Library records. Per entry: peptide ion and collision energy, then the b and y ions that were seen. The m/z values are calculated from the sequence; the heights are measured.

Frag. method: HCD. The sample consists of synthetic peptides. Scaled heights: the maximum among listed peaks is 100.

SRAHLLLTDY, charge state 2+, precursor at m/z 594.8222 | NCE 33
182.081 / 33 (y1);
244.140 / 3 (b2);
283.164 / 59 (b5++);
297.108 / 39 (y2);
315.178 / 3 (b3);
339.706 / 80 (b6++);
396.248 / 36 (b7++);
398.156 / 11 (y3);
446.772 / 11 (b8++);
452.236 / 59 (b4);
504.285 / 32 (b9++);
511.240 / 3 (y4);
565.320 / 83 (b5);
624.324 / 2 (y5);
678.405 / 100 (b6);
791.489 / 48 (b7);
892.536 / 9 (b8);
1007.563 / 20 (b9)

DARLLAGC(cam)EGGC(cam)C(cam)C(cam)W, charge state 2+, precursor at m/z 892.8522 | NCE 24
205.097 / 13 (y1);
343.172 / 22 (b3);
365.128 / 77 (y2);
456.257 / 22 (b4);
522.251 / 1 (b10++);
525.158 / 49 (y3);
550.761 / 4 (b11++);
569.341 / 96 (b5);
630.777 / 11 (b12++);
640.378 / 100 (b6);
685.189 / 15 (y4);
697.399 / 22 (b7);
710.792 / 9 (b13++);
742.211 / 12 (y5);
790.807 / 22 (b14++);
799.232 / 30 (y6);
799.820 / 6 (y13++);
857.430 / 33 (b8);
928.275 / 16 (y7);
986.472 / 50 (b9);
1043.494 / 21 (b10);
1088.305 / 7 (y8);
1100.515 / 21 (b11);
1145.327 / 33 (y9);
1216.364 / 27 (y10);
1260.546 / 29 (b12);
1420.577 / 17 (b13);
1442.532 / 2 (y12)

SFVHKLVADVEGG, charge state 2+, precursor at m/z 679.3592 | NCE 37
133.061 / 86 (y2);
235.108 / 100 (b2);
262.103 / 23 (y3);
334.176 / 10 (b3);
361.172 / 4 (y4);
406.245 / 15 (b7++);
441.763 / 28 (b8++);
471.235 / 82 (b4);
499.277 / 98 (b9++);
548.811 / 11 (b10++);
599.330 / 69 (b5);
613.332 / 4 (b11++);
712.414 / 91 (b6);
811.482 / 61 (b7);
882.520 / 31 (b8);
887.483 / 8 (y9);
997.547 / 79 (b9);
1024.542 / 9 (y10);
1096.615 / 20 (b10)

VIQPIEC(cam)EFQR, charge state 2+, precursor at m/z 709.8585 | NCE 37
175.119 / 13 (y1);
213.160 / 16 (b2);
303.178 / 5 (y2);
341.218 / 5 (b3);
450.246 / 13 (y3);
539.753 / 4 (y8++);
579.289 / 9 (y4);
739.319 / 26 (y5);
868.362 / 27 (y6);
981.446 / 17 (y7);
1078.499 / 100 (y8);
1206.557 / 7 (y9)

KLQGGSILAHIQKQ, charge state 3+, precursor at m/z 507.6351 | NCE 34
147.076 / 100 (y1);
242.186 / 9 (b2);
275.171 / 12 (y2);
327.190 / 8 (y5++);
362.709 / 3 (y6++);
370.245 / 5 (b3);
403.230 / 6 (y3);
419.251 / 2 (y7++);
484.288 / 2 (b5);
503.296 / 11 (b10++);
516.314 / 7 (y4);
559.838 / 3 (b11++);
571.320 / 7 (b6);
576.330 / 5 (y11++);
623.867 / 7 (b12++);
640.359 / 3 (y12++);
653.373 / 10 (y5);
684.404 / 13 (b7);
687.914 / 4 (b13++);
696.902 / 5 (y13++);
724.410 / 10 (y6);
837.494 / 5 (y7);
868.525 / 15 (b9);
1005.584 / 4 (b10);
1118.668 / 3 (b11);
1151.653 / 3 (y11);
1246.727 / 2 (b12)

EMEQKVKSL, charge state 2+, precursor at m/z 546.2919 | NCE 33
132.102 / 33 (y1);
219.134 / 100 (y2);
261.090 / 41 (b2);
347.229 / 75 (y3);
351.729 / 5 (y6++);
390.133 / 11 (b3);
416.250 / 9 (y7++);
437.229 / 4 (b7++);
446.297 / 31 (y4);
480.745 / 35 (b8++);
481.771 / 36 (y8++);
518.192 / 7 (b4);
574.392 / 61 (y5);
646.286 / 9 (b5);
702.451 / 40 (y6);
745.355 / 43 (b6);
831.493 / 71 (y7);
873.450 / 10 (b7);
960.482 / 11 (b8);
962.534 / 6 (y8)

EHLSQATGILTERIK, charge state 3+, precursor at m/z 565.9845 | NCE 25
147.113 / 6 (y1);
267.109 / 34 (b2);
323.698 / 6 (y5++);
380.193 / 12 (b3);
380.240 / 16 (y6++);
412.698 / 6 (b8++);
416.298 / 6 (y3);
436.782 / 6 (y7++);
465.293 / 9 (y8++);
469.241 / 3 (b9++);
515.816 / 6 (y9++);
545.341 / 9 (y4);
551.335 / 6 (y10++);
615.364 / 6 (y11++);
646.388 / 44 (y5);
658.880 / 62 (y12++);
666.321 / 6 (b6);
715.422 / 100 (y13++);
759.472 / 44 (y6);
775.420 / 6 (b14++);
824.390 / 22 (b8);
872.556 / 3 (y7);
929.578 / 9 (y8);
937.474 / 12 (b9)

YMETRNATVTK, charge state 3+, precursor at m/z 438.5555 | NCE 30
147.113 / 25 (y1);
248.160 / 37 (y2);
295.111 / 5 (b2);
347.229 / 5 (y3);
395.233 / 2 (y7++);
445.756 / 29 (y8++);
448.277 / 3 (y4);
510.278 / 83 (y9++);
519.314 / 1 (y5);
575.798 / 100 (y10++);
633.357 / 2 (y6);
890.505 / 2 (y8);
967.430 / 2 (b8)